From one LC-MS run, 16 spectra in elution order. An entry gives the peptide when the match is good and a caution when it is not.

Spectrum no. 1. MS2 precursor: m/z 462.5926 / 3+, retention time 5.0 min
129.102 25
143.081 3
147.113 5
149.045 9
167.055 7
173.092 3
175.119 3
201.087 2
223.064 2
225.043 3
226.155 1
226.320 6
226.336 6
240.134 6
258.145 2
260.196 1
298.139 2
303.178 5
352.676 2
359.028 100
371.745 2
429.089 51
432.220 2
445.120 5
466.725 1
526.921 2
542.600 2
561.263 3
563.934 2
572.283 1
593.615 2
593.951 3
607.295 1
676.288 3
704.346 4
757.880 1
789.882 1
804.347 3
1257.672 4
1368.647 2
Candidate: KPAEKKPTTEEK
Probability correct: 90%
Molecular formula: C60H104N16O21
Calculated mass: 1384.7562 Da
Bond coverage: 5 of 11
Residues the ladder does not order: A3-K6, T8-E11
Assignments: 129.102 (y1-H2O); 147.113 (y1); 226.155 (b2); 258.145 (y2-H2O); 352.676 (y6 2+); 607.295 (y5); 704.346 (y6); 1257.672 (y11)

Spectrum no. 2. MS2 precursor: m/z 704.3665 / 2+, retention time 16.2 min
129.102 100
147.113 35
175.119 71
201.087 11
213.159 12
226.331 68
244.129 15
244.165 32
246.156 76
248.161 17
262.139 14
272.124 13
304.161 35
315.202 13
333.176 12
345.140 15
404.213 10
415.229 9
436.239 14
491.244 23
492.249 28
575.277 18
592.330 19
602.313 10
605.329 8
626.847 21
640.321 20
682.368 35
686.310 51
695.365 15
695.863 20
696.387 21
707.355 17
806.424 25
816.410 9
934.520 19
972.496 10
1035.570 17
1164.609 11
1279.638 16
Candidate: KDETKVDGVSTTK
Probability correct: 99%
Molecular formula: C58H102N16O24
Calculated mass: 1406.7253 Da
Bond coverage: 10 of 12
Residues the ladder does not order: G8-V9, S10-T11
Assignments: 129.102 (y1-H2O); 147.113 (y1); 244.129 (b2); 248.161 (y2); 272.124 (int VDG); 436.239 (y4); 592.330 (y6); 602.313 (b5); 640.321 (y12 2+); 695.365 (prec-H2O 2+); 695.863 (prec-NH3 2+); 707.355 (y7); 806.424 (y8); 816.410 (b7); 934.520 (y9); 972.496 (b9); 1035.570 (y10); 1164.609 (y11); 1279.638 (y12)

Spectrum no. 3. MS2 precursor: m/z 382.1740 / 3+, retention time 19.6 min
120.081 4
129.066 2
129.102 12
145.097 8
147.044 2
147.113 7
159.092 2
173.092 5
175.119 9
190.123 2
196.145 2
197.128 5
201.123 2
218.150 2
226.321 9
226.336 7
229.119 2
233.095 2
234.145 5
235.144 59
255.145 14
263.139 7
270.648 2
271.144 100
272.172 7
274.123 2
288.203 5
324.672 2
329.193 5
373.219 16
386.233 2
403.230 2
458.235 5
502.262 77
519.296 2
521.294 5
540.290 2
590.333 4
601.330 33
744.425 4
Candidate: MEGGTEHDLR
Probability correct: 90%
Molecular formula: C45H73N15O18S
Calculated mass: 1143.4979 Da
Bond coverage: 4 of 9
Residues the ladder does not order: M1-E6
Assignments: 175.119 (y1); 233.095 (a2); 270.648 (y4 2+); 288.203 (y2); 403.230 (y3); 540.290 (y4)

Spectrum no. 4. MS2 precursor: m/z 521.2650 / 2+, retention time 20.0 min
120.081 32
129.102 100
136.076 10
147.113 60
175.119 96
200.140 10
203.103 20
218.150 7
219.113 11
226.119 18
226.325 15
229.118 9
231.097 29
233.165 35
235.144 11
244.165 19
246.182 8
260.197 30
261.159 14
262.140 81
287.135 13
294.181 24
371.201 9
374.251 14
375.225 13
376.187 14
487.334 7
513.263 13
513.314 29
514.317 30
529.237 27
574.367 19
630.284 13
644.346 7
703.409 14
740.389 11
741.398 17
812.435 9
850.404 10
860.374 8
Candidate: TEAPAAGPEAK
Probability correct: 90%
Molecular formula: C44H72N12O17
Calculated mass: 1040.5138 Da
Bond coverage: 4 of 10
Residues the ladder does not order: T1-E2, P4-E9
Assignments: 129.102 (y1-H2O); 147.113 (y1); 200.140 (y2-H2O); 203.103 (a2); 218.150 (y2); 231.097 (b2); 740.389 (y8)

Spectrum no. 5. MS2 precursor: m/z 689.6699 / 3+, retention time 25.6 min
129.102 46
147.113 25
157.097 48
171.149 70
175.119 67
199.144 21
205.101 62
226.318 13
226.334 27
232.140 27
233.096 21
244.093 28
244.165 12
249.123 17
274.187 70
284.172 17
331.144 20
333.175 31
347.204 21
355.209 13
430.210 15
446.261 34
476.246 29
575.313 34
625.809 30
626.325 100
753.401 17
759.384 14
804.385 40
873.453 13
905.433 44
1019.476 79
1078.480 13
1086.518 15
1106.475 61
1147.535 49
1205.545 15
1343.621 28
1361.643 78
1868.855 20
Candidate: VVSDHLKENNGDSSMVAHK
Probability correct: 90%
Molecular formula: C85H139N27O31S
Calculated mass: 2065.9851 Da
Bond coverage: 5 of 18
Residues the ladder does not order: S3-D12, S13-V16
Assignments: 129.102 (y1-H2O); 147.113 (y1); 171.149 (a2); 199.144 (b2); 284.172 (y2); 355.209 (y3); 759.384 (y7); 1868.855 (y17)
Further peaks fit a co-eluting peptide: TMQNTNDVETAR [z=2] - 175.119 (y1); 233.096 (b2); 347.204 (y3); 476.246 (y4); 575.313 (y5); 804.385 (y7); 905.433 (y8); 1019.476 (y9); 1147.535 (y10)

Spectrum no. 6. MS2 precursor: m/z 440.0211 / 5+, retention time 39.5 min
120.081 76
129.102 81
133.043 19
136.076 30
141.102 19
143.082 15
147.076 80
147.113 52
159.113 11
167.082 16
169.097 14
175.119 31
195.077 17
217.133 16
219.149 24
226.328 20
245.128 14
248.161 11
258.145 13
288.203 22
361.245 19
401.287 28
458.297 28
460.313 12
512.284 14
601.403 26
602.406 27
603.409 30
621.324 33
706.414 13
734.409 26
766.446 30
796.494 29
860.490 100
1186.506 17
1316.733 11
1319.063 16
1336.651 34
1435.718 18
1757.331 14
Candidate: APFVC(+57.02)SVVHEGLHNHHVEK
Probability correct: 90%
Molecular formula: C97H146N30O27S
Calculated mass: 2195.0694 Da
Bond coverage: 5 of 18
Residues the ladder does not order: A1-P2, F3-V7, H9-H15, H16-E18
Assignments: 120.081 (F immonium); 129.102 (y1-H2O); 133.043 (C(cam) immonium); 141.102 (a2); 147.113 (y1); 169.097 (b2); 258.145 (y2-H2O); 512.284 (y4); 1336.651 (y11); 1435.718 (y12)

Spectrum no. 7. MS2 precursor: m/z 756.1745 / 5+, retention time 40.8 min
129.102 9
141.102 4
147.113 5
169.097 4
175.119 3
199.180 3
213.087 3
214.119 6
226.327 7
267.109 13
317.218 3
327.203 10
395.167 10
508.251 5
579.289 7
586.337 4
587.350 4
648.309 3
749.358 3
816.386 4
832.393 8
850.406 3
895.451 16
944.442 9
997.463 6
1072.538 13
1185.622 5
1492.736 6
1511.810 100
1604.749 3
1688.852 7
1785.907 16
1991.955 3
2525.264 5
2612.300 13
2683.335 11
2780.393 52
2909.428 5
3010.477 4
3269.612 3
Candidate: EHQLASTTEPASSSRPPSQPPVPRPEHC(+57.02)EGAAAGLK
Probability correct: 90%
Molecular formula: C159H254N50O55S
Calculated mass: 3775.8336 Da
Bond coverage: 16 of 35
Residues the ladder does not order: E1-H2, S6-T7, S13-Q19, P21-V22, P23-E29, G30-A33, G34-L35
Assignments: 129.102 (y1-H2O); 141.102 (int PA-CO); 147.113 (y1); 169.097 (int PA); 214.119 (int AAA); 267.109 (b2); 317.218 (y3); 395.167 (b3); 508.251 (b4); 579.289 (b5); 587.350 (y7); 648.309 (b6-H2O); 749.358 (b7-H2O); 850.406 (b8-H2O); 997.463 (b9); 1492.736 (y14); 1688.852 (y16); 1785.907 (y17); 1991.955 (b19); 2525.264 (y24); 2612.300 (y25); 2683.335 (y26); 2780.393 (y27); 2909.428 (y28); 3010.477 (y29); 3269.612 (y32)

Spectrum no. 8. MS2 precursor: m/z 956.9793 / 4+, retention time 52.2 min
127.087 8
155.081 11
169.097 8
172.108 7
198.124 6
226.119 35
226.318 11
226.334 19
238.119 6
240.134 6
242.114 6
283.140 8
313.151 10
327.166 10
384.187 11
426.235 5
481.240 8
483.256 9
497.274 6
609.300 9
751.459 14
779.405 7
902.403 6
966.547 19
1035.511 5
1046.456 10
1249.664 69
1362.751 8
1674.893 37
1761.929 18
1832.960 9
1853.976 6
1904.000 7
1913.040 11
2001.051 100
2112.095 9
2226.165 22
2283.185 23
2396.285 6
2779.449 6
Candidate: GSPGSIQGTTC(+57.02)PGTQLGPQPAASPSQLPADQSPHTLRK
Probability correct: 90%
Molecular formula: C161H262N50O56S
Calculated mass: 3823.8911 Da
Bond coverage: 14 of 37
Residues the ladder does not order: G1-P3, G4-C11, P12-Q15, P18-Q19, P24-Q26, P28-D30, Q31-S32, P33-K38
Assignments: 127.087 (int PG-CO); 155.081 (int PG); 169.097 (int PA); 198.124 (int PQ-CO); 226.119 (int PQ); 240.134 (int PAA); 242.114 (b3); 283.140 (int GPQ); 313.151 (int PSQ); 327.166 (int PAAS); 384.187 (int PGTQ); 426.235 (int PSQL); 481.240 (b6-H2O); 483.256 (int PGSIQ); 497.274 (int PGTQL); 609.300 (b7-H2O); 751.459 (y6); 966.547 (y8); 1046.456 (b11); 1249.664 (y11); 1362.751 (y12); 1674.893 (y15); 1761.929 (y16); 1832.960 (y17); 1904.000 (y18); 2001.051 (y19); 2112.095 (y20-NH3); 2226.165 (y21); 2283.185 (y22); 2396.285 (y23); 2779.449 (y27)

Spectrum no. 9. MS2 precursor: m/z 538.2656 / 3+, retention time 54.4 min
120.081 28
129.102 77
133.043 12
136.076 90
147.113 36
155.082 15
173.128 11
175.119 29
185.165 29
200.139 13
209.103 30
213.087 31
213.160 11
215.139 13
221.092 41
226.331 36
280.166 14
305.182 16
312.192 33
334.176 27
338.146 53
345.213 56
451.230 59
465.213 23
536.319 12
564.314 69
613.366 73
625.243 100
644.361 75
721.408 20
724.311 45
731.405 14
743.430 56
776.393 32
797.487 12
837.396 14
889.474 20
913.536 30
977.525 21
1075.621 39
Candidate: AHEILPDLVC(+57.02)C(+57.02)SAK
Probability correct: 99%
Molecular formula: C68H113N19O22S2
Calculated mass: 1611.7749 Da
Bond coverage: 10 of 13
Residues the ladder does not order: A1-H2, P6-D7, S12-A13
Assignments: 129.102 (y1-H2O); 133.043 (C(cam) immonium); 147.113 (y1); 200.139 (y2-H2O); 209.103 (b2); 305.182 (y3); 338.146 (b3); 451.230 (b4); 465.213 (y4); 536.319 (a5); 564.314 (b5); 625.243 (y5); 724.311 (y6); 776.393 (b7); 837.396 (y7); 889.474 (b8)
Further peaks fit a co-eluting peptide: YGLVGLEPTK [z=2] - 221.092 (b2); 334.176 (b3); 345.213 (y3); 644.361 (y6); 743.430 (y7); 913.536 (y9)

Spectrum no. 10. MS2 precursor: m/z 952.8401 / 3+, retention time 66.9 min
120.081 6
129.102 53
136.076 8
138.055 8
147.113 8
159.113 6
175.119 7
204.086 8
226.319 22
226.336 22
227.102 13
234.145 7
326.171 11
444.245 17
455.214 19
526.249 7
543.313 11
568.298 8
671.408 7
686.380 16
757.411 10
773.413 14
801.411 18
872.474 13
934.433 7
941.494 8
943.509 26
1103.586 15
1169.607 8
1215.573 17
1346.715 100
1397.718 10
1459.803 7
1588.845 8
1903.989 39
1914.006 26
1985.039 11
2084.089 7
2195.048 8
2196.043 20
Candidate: SVKEVTEVAPEVEIPSSAKEDLLTASK
Probability correct: 90%
Molecular formula: C124H210N30O46
Calculated mass: 2855.5015 Da
Bond coverage: 11 of 26
Residues the ladder does not order: S1-E4, T6-E7, P10-E11, P15-A25
Assignments: 129.102 (y1-H2O); 147.113 (y1); 159.113 (a2); 227.102 (int PE); 234.145 (y2); 326.171 (int PEV); 444.245 (b4); 455.214 (int PEVE); 543.313 (b5); 568.298 (int PEVEI); 773.413 (b7); 872.474 (b8); 943.509 (b9); 1169.607 (b11); 1346.715 (y13); 1397.718 (b13); 1459.803 (y14); 1588.845 (y15); 1914.006 (y18); 1985.039 (y19); 2084.089 (y20)

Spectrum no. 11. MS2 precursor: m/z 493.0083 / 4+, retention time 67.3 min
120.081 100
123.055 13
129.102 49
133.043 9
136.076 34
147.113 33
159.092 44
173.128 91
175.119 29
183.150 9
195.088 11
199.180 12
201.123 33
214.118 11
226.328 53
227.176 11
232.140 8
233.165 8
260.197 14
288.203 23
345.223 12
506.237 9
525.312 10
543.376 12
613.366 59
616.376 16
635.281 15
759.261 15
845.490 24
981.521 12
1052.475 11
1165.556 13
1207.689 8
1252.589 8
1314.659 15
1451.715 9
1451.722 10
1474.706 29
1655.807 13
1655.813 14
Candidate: ISIFGHSMGGHGALIC(+57.02)ALK
Probability correct: 90%
Molecular formula: C87H141N25O23S2
Calculated mass: 1968.0074 Da
Bond coverage: 8 of 18
Residues the ladder does not order: I1-S2, F4-G5, S7-H11, G12-A13, L14-A17
Assignments: 120.081 (F immonium); 129.102 (y1-H2O); 133.043 (C(cam) immonium); 147.113 (y1); 173.128 (a2); 201.123 (b2); 260.197 (y2); 845.490 (y8); 1252.589 (b13); 1314.659 (y13); 1451.722 (y14); 1655.813 (y16)

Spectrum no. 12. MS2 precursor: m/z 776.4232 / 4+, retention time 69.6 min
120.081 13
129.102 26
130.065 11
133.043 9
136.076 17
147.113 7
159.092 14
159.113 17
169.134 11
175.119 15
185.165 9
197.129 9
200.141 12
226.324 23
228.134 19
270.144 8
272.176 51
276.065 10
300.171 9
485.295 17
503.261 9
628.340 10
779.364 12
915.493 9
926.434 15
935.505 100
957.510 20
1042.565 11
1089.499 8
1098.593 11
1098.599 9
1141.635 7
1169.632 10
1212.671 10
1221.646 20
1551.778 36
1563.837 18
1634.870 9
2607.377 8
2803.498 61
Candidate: WLPVSLRPVYADAAGTALPAARPEDGRPR
Probability correct: 90%
Molecular formula: C139H220N42O39
Calculated mass: 3101.6523 Da
Bond coverage: 7 of 28
Residues the ladder does not order: W1-L2, P3-V4, S5-A13, G15-L18, P19-D25, G26-P28
Assignments: 136.076 (Y immonium); 159.092 (W immonium); 175.119 (y1); 300.171 (b2); 485.295 (y4); 1221.646 (y11); 1563.837 (y15); 1634.870 (y16); 2607.377 (y25); 2803.498 (y27)
Further peaks fit a co-eluting peptide: SVC(+57.02)DYFFEAQER [z=2] - 503.261 (y4); 779.364 (y6); 926.434 (y7); 1089.499 (y8)

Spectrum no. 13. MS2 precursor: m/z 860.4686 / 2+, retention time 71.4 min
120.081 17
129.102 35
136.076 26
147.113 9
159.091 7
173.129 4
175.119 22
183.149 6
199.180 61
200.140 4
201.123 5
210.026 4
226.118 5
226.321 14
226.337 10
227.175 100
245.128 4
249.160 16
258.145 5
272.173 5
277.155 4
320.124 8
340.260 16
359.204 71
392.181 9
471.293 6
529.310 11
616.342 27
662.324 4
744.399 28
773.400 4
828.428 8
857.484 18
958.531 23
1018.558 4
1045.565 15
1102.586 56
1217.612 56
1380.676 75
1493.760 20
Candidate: LLIYDGSTLQSGIPSR
Probability correct: 99%
Molecular formula: C76H126N20O25
Calculated mass: 1718.9203 Da
Bond coverage: 12 of 15
Residues the ladder does not order: G12-I13, P14-S15
Assignments: 136.076 (Y immonium); 175.119 (y1); 199.180 (a2); 227.175 (b2); 245.128 (y2-NH3); 249.160 (int IY-CO); 258.145 (int SGI); 277.155 (int IY); 340.260 (b3); 359.204 (y3); 392.181 (int IYD); 529.310 (y5); 616.342 (y6); 744.399 (y7); 857.484 (y8); 958.531 (y9); 1045.565 (y10); 1102.586 (y11); 1217.612 (y12); 1380.676 (y13); 1493.760 (y14)

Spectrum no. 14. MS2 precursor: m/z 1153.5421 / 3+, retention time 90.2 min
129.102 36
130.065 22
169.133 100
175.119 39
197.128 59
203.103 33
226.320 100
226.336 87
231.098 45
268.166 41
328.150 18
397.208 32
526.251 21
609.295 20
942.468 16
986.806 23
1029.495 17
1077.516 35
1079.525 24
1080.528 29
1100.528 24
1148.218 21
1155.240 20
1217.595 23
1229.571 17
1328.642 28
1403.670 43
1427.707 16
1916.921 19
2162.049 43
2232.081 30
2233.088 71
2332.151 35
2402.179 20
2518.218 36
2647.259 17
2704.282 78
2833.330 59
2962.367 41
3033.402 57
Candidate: TEPVAEEGEDAVAMLSAPETLTEEEQEELRR
Probability correct: 60%
Assignments: 175.119 (y1); 203.103 (a2); 231.098 (b2); 328.150 (b3); 609.295 (y9 2+); 942.468 (y7-NH3); 1916.921 (y16); 2232.081 (y19); 2233.088 (y19 isotope); 2402.179 (y21)

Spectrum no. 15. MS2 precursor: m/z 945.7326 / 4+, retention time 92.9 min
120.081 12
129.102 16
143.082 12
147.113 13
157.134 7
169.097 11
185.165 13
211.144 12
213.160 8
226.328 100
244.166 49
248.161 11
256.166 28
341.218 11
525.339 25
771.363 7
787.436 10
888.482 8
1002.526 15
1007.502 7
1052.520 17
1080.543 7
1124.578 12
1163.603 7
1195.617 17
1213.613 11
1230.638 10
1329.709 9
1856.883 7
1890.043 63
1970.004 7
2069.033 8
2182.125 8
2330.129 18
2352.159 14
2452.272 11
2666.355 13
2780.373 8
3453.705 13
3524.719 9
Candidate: AALAGGTTMIIDHVVPEPGSSLLTSFEKWHEAADTK
Probability correct: 90%
Molecular formula: C168H263N43O54S
Calculated mass: 3778.8876 Da
Bond coverage: 9 of 35
Residues the ladder does not order: G5-I11, D12-V15, P16-E17, P18-W29, H30-D34
Assignments: 120.081 (F immonium); 129.102 (y1-H2O); 143.082 (b2); 147.113 (y1); 248.161 (y2); 256.166 (b3); 771.363 (y7); 1052.520 (y19 2+); 2330.129 (y21); 2780.373 (y25); 3453.705 (y32); 3524.719 (y33)
Further peaks fit a co-eluting peptide: LVQFQAPHLEEPHVGLESGIGGGVVDLNTFDPALPK [z=4] - 213.160 (b2); 244.166 (y2); 341.218 (b3); 525.339 (y5); 787.436 (y7); 888.482 (y8); 1002.526 (y9); 1230.638 (y11); 1329.709 (y12); 2069.033 (b19); 2182.125 (b20); 2452.272 (b24); 2666.355 (b26)

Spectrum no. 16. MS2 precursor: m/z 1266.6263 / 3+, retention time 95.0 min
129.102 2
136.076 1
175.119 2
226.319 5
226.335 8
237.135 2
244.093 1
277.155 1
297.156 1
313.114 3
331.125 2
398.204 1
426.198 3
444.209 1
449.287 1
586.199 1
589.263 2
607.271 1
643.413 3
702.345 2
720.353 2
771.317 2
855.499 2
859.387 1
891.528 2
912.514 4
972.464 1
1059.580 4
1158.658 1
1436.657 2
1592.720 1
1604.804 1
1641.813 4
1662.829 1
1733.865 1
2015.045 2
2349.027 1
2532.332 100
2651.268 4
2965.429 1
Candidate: ENSIYLIGGSIPEEDDGKLYNTC(+57.02)AVFGPDGNLLVK
Probability correct: 90%
Molecular formula: C168H261N41O57S
Calculated mass: 3796.8506 Da
Bond coverage: 13 of 34
Residues the ladder does not order: E1-N2, G8-I11, P12-Y20, N21-A24, P28-D29, G30-K35
Assignments: 129.102 (y1-H2O); 136.076 (Y immonium); 244.093 (b2); 313.114 (b3-H2O); 331.125 (b3); 426.198 (b4-H2O); 444.209 (b4); 586.199 (int PEEDD); 589.263 (b5-H2O); 607.271 (b5); 643.413 (y6); 702.345 (b6-H2O); 720.353 (b6); 855.499 (y8); 912.514 (y9); 1059.580 (y10); 1158.658 (y11); 1604.804 (y15); 2651.268 (y24); 2965.429 (y28)

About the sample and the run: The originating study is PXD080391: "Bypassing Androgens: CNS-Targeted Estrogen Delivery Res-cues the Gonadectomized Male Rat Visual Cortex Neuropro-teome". Taxon: Rattus norvegicus. The study asks how androgen deprivation by orchiectomy changes the visual cortex proteome of male Brown Norway rats. It also tests whether brain-targeted estradiol delivery from DHED prodrug eye drops reverses these changes. The discovery comparison is intact (naive) versus orchiectomized rats, n=5 each; a second set compares orchiectomized rats given DHED or vehicle eye drops for 21 days. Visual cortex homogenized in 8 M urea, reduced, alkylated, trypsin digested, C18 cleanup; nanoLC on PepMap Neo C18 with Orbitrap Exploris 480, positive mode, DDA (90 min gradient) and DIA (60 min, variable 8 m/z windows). Peptides were generated by digestion with trypsin. MS used: Orbitrap Exploris 480.